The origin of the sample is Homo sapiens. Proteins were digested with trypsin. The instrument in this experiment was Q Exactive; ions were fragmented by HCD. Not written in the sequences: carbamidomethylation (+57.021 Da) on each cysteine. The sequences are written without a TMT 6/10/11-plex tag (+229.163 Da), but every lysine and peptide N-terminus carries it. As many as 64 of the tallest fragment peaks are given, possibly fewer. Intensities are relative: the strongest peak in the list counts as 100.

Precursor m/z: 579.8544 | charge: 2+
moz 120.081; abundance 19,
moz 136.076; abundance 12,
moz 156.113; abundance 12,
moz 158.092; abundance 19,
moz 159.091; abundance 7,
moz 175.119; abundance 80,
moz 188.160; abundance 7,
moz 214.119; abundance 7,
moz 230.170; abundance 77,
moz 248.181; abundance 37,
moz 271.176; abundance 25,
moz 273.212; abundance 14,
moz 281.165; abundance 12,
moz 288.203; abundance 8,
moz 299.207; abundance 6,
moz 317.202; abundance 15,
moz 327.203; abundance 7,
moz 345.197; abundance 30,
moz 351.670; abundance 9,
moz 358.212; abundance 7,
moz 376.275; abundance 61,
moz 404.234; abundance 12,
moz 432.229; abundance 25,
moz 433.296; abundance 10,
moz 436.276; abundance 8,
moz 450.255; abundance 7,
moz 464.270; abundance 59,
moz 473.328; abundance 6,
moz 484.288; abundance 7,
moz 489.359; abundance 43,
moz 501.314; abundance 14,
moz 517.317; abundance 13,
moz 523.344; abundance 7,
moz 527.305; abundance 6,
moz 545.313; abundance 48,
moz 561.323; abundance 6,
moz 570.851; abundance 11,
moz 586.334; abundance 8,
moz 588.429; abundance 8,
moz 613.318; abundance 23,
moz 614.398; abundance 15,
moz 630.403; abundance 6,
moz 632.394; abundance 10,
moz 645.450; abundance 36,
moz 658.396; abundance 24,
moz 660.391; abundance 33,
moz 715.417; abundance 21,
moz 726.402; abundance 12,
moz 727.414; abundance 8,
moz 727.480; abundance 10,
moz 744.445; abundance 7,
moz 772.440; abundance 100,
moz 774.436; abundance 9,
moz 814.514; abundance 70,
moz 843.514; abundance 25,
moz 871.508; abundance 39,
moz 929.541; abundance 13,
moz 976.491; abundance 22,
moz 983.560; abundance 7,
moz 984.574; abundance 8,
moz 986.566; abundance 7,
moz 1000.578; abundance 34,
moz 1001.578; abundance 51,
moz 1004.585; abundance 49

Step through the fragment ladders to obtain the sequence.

Precursor (2+) at m/z 579.8544: neutral mass 1157.694 Da.

For the y series, read from the C-terminus and start from water plus a proton (19.018):
y1 175.119: +156.101 = R
y2 288.203: +113.084 = L/I
y? 501.314: +213.111 = possibly G + R, or N + V
y? 614.398: +113.084 = L/I
y? 727.480: +113.082 = L/I
y? 814.514: +87.034 = S
From: last y ion; to: whole peptide (MH+); difference: 344.19 = D with the terminal +229.16

Take a proton (1.007) as the start and read the b series from the N-terminus:
b1 345.197: +344.190 = D with the terminal +229.16
b2 432.229: +87.032 = S
b3 545.313: +113.084 = L/I
b4 658.396: +113.083 = L/I
b5 715.417: +57.021 = G
b6 772.440: +57.023 = G
b7 871.508: +99.068 = V
From: last b ion; to: whole peptide (MH+ - H2O); difference: 269.18 = possibly L/I + R

The spectrum is assigned to DSLLGGVLR, calculated mass 1157.697 Da. The mass differences alone cannot distinguish L from I.

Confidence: very strong, 99%
Ion assignments: {"772.440": "b6", "175.119": "y1", "230.170": "tag ion", "814.514": "y8", "545.313": "b3", "871.508": "b7", "345.197": "b1", "432.229": "b2", "271.176": "y2-NH3", "843.514": "a7", "658.396": "b4", "715.417": "b5", "158.092": "y1-NH3", "614.398": "y6", "317.202": "a1", "501.314": "y5", "517.317": "a3", "404.234": "a2", "570.851": "precursor-H2O++", "727.480": "y7", "288.203": "y2", "214.119": "int GGV", "744.445": "a6", "484.288": "y5-NH3", "327.203": "int LGGV", "630.403": "a4", "527.305": "b3-H2O"}